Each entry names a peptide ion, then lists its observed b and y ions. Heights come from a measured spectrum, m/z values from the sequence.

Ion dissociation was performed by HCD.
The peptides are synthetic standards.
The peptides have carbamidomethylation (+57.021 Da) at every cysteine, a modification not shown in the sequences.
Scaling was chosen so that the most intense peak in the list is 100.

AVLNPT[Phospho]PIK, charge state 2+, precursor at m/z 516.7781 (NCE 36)
147.1128 38 y1+
171.1128 100 b2+
260.1969 6 y2+
284.1969 10 b3+
318.1618 10 y5++
357.2496 89 y3+
538.2637 4 y4+
635.3164 60 y5+
749.3593 30 y6+
862.4434 41 y7+

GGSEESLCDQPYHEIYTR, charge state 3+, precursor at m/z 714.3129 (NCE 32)
115.0502 4 b2+
175.1190 20 y1+
202.0822 21 b3+
276.1666 8 y2+
331.1248 9 b4+
409.7114 17 y6++
439.2299 22 y3+
491.2431 2 y7++
539.7695 26 y8++
552.3140 26 y4+
603.7988 8 y9++
661.3122 13 y10++
681.3566 34 y5+
741.3275 67 y11++
797.8696 43 y12++
818.4155 33 y6+
841.3856 54 y13++
905.9069 28 y14++
970.4282 4 y15++
981.4789 15 y7+
1078.5316 100 y8+
1206.5902 8 y9+
1321.6172 11 y10+
1481.6478 7 y11+

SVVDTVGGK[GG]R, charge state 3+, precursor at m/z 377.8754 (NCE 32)
175.1190 8 y1+
187.1077 26 b2+
209.1321 3 y2++
237.6428 5 y3++
286.1761 2 b3+
315.6877 2 y5++
401.2031 1 b4+
417.2568 6 y2+
474.2783 21 y3+
502.2508 2 b5+
531.2997 100 y4+
630.3682 22 y5+
731.4158 17 y6+
846.4428 13 y7+

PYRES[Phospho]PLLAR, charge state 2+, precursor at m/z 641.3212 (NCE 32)
175.1190 43 y1+
246.1561 12 y2+
359.2401 11 y3+
417.2245 11 b3+
511.2632 13 y8++
546.2671 13 b4+
569.3770 100 y5+
923.4023 10 b7+
1107.5234 9 b9+

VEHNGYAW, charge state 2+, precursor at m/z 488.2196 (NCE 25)
205.0972 83 y1+
229.1183 2 b2+
276.1343 30 y2+
366.1772 5 b3+
386.1747 2 b7++
480.2201 5 b4+
537.2416 6 b5+
700.3049 41 b6+
747.3209 1 y6+
771.3420 100 b7+
876.3635 1 y7+

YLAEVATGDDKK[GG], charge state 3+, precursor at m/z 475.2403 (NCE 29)
131.0815 2 y1++
261.1557 17 y1+
277.1547 61 b2+
310.1559 11 y4++
338.6667 4 y5++
348.1918 21 b3+
389.1905 15 y6++
389.2507 21 y2+
424.7090 5 y7++
474.2433 3 y8++
477.2344 32 b4+
504.2776 29 y3+
538.7646 3 y9++
576.3028 22 b5+
619.3046 52 y4+
647.3399 11 b6+
676.3260 100 y5+
777.3737 93 y6+
848.4108 65 y7+
947.4792 18 y8+

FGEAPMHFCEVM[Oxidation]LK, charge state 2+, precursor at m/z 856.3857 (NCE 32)
147.1128 44 y1+
205.0972 73 b2+
260.1969 49 y2+
334.1397 100 b3+
405.1768 40 b4+
407.2323 36 y3+
502.2296 8 b5+
506.3007 18 y4+
540.2543 58 y8++
603.7390 20 b10++
605.7745 10 y9++
633.2701 6 b6+
653.2732 9 b11++
654.3009 83 y10++
689.8195 54 y11++
754.3408 6 y12++
770.3290 31 b7+
782.8515 16 y13++
783.3329 10 b13++
795.3739 32 y6+
917.3975 20 b8+
942.4423 48 y7+
1077.4281 10 b9+
1079.5012 43 y8+
1206.4707 36 b10+
1210.5417 23 y9+
1305.5391 29 b11+
1307.5945 47 y10+
1378.6316 7 y11+
1452.5745 11 b12+

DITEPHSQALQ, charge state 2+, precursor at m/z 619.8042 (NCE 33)
147.0764 100 y1+
229.1183 24 b2+
260.1605 18 y2+
330.1660 8 b3+
546.2882 1 y5+
683.3471 4 y6+
693.3203 4 b6+
780.3999 25 y7+
908.4108 9 b8+
909.4424 5 y8+
979.4479 27 b9+
1010.4902 11 y9+
1092.5320 10 b10+

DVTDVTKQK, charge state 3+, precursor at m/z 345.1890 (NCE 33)
147.1128 33 y1+
215.1026 20 b2+
252.6606 7 y4++
275.1714 40 y2+
302.1949 17 y5++
316.1503 13 b3+
359.7083 17 y6++
403.2664 37 y3+
410.2322 23 y7++
504.3140 100 y4+
603.3824 60 y5+
718.4094 37 y6+

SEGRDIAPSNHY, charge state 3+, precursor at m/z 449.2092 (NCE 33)
182.0812 24 y1+
217.0819 22 b2+
273.1194 17 b5++
309.1375 43 y5++
319.1401 51 y2+
329.6614 2 b6++
430.2045 5 b4+
433.1830 13 y3+
520.2150 35 y4+
545.2314 94 b5+
565.2729 17 y10++
617.2678 100 y5+
629.7942 3 y11++
658.3155 66 b6+
688.3049 8 y6+
729.3526 33 b7+

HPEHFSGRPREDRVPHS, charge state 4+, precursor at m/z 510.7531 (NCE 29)
235.1190 5 b2+
482.5605 3 b12+++
559.6170 6 y14+++
599.9679 5 b15+++
602.6312 8 y15+++
634.9821 100 y16+++

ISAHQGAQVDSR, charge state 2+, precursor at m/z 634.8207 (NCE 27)
175.1190 3 y1+
201.1234 2 b2+
262.1510 100 y2+
377.1779 8 y3+
409.2194 30 b4+
476.2463 6 y4+
499.2441 73 y9++
534.7627 42 y10++
537.2780 38 b5+
578.2787 42 y11++
594.2994 4 b6+
604.3049 7 y5+
665.3365 8 b7+
675.3420 7 y6+
732.3635 66 y7+
793.3951 6 b8+
860.4221 52 y8+
892.4636 8 b9+
997.4810 9 y9+
1007.4905 57 b10+
1068.5181 4 y10+